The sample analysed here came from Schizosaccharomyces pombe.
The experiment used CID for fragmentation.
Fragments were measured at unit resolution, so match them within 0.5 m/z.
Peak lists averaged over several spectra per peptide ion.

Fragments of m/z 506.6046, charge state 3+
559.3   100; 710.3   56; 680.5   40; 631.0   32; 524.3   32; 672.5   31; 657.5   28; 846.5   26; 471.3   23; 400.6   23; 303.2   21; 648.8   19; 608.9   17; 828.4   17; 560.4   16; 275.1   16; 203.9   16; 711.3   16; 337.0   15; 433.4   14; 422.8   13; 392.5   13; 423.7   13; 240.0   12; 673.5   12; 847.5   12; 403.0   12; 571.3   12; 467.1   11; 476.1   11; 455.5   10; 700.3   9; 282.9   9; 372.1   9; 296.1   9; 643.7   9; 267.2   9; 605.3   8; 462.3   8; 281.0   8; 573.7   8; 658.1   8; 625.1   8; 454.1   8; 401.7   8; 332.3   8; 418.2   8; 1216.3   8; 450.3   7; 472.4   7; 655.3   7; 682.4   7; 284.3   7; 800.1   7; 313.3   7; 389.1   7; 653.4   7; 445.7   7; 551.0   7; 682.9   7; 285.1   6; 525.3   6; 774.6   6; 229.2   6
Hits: {"GTVMDTLGAIANAVGK": "very strong"}
Chemical formula: C64H112N18O22S; Monoisotopic mass: 1516.7919 Da; Explained intensity: 47%; Bonds covered: 9 of 15; Protein match: Probable importin subunit beta-4 (kap123, O60100); Residues: 530-545; Residues the ladder does not order: G1-T2, D5-T6, G8-A9, A11-A13, G15-K16
Labelled peaks:
- 203.9: y2
- 303.2: y3
- 337.0: y7^2
- 389.1: b4
- 400.6: y9^2
- 471.3: y5-17 or b10-18^2
- 559.3: y6
- 560.4: y6+i
- 605.3: b6
- 631.0: y13^2
- 648.8: b14-18^2
- 655.3: y7-17
- 658.1: b14^2
- 672.5: y7
- 673.5: y7+i
- 680.5: y14^2
- 700.3: b7-18
- 828.4: b9-18
- 846.5: b9
- 847.5: b9+i